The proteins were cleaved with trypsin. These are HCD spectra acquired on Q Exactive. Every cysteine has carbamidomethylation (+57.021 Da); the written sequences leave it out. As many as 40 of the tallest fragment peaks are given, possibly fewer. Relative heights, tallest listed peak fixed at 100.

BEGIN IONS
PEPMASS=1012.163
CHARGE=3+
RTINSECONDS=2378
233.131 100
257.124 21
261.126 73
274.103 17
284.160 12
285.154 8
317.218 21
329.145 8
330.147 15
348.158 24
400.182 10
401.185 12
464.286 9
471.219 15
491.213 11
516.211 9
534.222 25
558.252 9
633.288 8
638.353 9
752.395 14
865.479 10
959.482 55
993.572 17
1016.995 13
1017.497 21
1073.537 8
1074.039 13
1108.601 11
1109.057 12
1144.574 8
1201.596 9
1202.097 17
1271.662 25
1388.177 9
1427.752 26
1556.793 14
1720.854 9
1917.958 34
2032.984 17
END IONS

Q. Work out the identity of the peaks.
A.
233.13: a2
257.12: internal-NAA
261.13: b2
274.10: internal-SAD
284.16: b3-CH4SO
285.15: internal-VNA
317.22: y3
329.15: internal-DVN
330.15: b3-H2O
348.16: b3
400.18: internal-ADVN
401.19: b4-H2O
464.29: y4
491.21: internal-PTYE
516.21: b5-H2O
534.22: b5
633.29: b6
638.35: y6
752.40: y7
865.48: y8
959.48: y17²⁺
993.57: y9
1017.00: y18²⁺
1017.50: y18²⁺+i
1073.54: y19²⁺
1074.04: y19²⁺+i
1108.60: y10
1109.06: y20²⁺
1144.57: y21²⁺
1201.60: y22²⁺
1202.10: y22²⁺+i
1271.66: y11
1427.75: y13
1556.79: y14
1917.96: y17
2032.98: y18

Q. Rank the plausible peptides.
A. M(+15.99)LSADVNAAIDPTYEGVYDKLNSSFIGK (very high)

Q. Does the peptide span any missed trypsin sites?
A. The chain stayed uncut after K20, which makes 1.